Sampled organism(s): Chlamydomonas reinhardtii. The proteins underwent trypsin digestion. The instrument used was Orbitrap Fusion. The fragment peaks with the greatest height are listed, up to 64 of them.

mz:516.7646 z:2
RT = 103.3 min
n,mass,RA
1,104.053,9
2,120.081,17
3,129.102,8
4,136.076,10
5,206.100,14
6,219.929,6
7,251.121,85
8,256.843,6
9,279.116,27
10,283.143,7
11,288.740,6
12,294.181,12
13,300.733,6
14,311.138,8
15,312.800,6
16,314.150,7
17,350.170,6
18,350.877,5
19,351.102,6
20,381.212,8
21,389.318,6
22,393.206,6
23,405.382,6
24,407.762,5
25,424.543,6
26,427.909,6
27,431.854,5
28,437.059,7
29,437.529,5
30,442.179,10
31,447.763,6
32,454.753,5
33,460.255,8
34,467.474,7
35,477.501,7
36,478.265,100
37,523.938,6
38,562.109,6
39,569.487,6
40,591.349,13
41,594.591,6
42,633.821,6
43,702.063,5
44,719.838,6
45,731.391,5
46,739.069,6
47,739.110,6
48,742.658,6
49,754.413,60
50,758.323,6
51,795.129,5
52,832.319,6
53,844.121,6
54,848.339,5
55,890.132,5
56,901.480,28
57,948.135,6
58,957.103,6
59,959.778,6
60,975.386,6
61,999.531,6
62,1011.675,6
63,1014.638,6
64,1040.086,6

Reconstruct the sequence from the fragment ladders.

The precursor's neutral mass is 1031.515 Da, given m/z 516.7646 and charge 2+.

y series | from C-terminus | start H2O + H+ (19.018):
y2 294.181: +275.163 = a gap that fits F + K (order open)
y3 381.212: +87.031 = S
y4 478.265: +97.053 = P
y5 591.349: +113.084 = L/I
y6 754.413: +163.064 = Y
y7 901.480: +147.067 = F
Mass difference, last y ion to MH+: 131.04 = M

b series, N-terminal end first, starting from the mass of a proton (1.007):
b2 279.116: +278.109 = a gap that fits D + Y, or F + M (order open)
b3 442.179: +163.063 = Y

These steps get as far as MFYLPS[275.163], leaving the gaps open. Mass does not tell L from I, so L stands for either.

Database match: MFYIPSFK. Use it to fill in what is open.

FK accounts for the 275.163 gap (calc. 275.163).
Its calculated mass is 1031.515 Da, and the precursor gives 1031.515.

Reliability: very high, 99%
Assigned peaks: 104.05 imm. M | 120.08 imm. F | 129.10 y1-H2O | 136.08 imm. Y | 251.12 a2 | 279.12 b2 | 283.14 internal FY-CO | 294.18 y2 | 311.14 internal FY | 381.21 y3 | 442.18 b3 | 460.26 y4-H2O | 478.27 y4 | 591.35 y5 | 754.41 y6 | 901.48 y7